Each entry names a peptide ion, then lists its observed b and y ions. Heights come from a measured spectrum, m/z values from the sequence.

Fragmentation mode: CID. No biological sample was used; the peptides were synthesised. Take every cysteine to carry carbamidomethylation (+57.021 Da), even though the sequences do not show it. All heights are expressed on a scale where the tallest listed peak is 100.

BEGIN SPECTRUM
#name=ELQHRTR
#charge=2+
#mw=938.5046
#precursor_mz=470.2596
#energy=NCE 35
#m/z (Th)	relative abundance	annotation
175.119	52	y1
243.134	18	b2
254.629	5	b4 2+
276.167	20	y2
285.167	15	y4 2+
349.196	25	y5 2+
371.193	22	b3
383.204	25	b6 2+
405.738	100	y6 2+
432.268	27	y3
508.251	10	b4
569.327	10	y4
664.353	12	b5
697.385	15	y5
765.400	35	b6
810.469	18	y6
END SPECTRUM

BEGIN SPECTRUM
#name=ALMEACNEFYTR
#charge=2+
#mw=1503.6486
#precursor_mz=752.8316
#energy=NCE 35
#m/z (Th)	relative abundance	annotation
276.167	19	y2
316.169	6	b3
439.230	42	y3
445.212	13	b4
495.211	2	y7 2+
516.249	15	b5
530.729	2	y8 2+
586.298	45	y4
595.251	5	y9 2+
660.771	100	y10 2+
676.279	15	b6
715.341	15	y5
717.313	5	y11 2+
790.322	6	b7
829.384	34	y6
919.365	18	b8
989.415	75	y7
1060.452	63	y8
1066.433	20	b9
1189.494	37	y9
1229.497	23	b10
1320.535	11	y10
1330.544	7	b11
END SPECTRUM

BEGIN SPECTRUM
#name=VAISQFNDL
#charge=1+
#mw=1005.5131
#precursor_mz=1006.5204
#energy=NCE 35
#m/z (Th)	relative abundance	annotation
499.287	10	b5
508.240	7	y4
636.299	17	y5
646.356	23	b6
723.331	42	y6
760.399	20	b7
836.415	29	y7
875.426	100	b8
907.452	5	y8
END SPECTRUM